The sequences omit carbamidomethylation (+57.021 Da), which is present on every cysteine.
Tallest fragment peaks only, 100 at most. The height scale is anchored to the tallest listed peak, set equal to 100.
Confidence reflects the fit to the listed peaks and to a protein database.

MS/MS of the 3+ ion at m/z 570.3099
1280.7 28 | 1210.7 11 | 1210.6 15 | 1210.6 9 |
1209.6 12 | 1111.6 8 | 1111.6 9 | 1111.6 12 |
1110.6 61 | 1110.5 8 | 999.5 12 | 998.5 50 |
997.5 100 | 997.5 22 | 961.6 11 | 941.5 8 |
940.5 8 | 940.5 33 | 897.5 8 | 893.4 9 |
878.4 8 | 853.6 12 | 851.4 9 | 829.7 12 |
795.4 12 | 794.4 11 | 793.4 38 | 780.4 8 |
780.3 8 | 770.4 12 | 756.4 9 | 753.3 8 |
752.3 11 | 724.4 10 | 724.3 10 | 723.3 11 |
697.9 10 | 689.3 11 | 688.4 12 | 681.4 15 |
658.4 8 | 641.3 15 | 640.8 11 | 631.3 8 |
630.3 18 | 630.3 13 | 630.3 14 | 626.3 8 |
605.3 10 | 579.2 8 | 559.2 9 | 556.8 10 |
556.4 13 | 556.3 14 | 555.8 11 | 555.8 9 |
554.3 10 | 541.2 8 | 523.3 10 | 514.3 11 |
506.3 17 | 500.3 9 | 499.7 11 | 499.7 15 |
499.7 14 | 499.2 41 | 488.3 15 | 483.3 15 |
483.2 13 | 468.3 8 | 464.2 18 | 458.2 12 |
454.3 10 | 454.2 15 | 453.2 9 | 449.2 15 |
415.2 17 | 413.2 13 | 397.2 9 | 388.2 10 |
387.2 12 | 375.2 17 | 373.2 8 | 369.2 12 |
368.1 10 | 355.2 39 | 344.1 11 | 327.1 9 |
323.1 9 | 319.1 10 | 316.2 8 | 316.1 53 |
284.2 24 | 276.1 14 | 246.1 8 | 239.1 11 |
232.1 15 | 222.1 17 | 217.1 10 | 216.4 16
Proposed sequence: LAMIAVLGFYFQHAK 99%
PTMs: none | Mass error: -5.4 ppm | Backbone bonds with an ion: 10 of 14
Assigned peaks: 997.5 y8, 1110.6 y9, 316.1 b3, 998.5 y8 M+1, 499.2 y8^2, 355.2 y3, 793.4 y6, 940.5 y7, 1280.7 y11, 630.3 y5, 483.3 y4, 641.3 y11^2, 556.3 y9^2, 1209.6 y10, 1111.6 y9 M+1, 794.4 y6 M+1, 697.9 y12^2, 1210.6 y10 M+1, 631.3 y5 M+1

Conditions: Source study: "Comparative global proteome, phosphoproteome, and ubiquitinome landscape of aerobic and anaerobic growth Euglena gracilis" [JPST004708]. Derived from Euglena gracilis. Experimental condition: strain: NIES-48; material: cells; treatment: aerobic; medium: nitrogen-free modified Cramer-Myers medium pH 3.5; extract: K-epsilon-GG ubiquitin remnant peptide enrichment; method: timsTOF HT, 60 min gradient, DDA. Enzyme: trypsin. Fragments were measured at unit resolution, so match them within 0.5 m/z.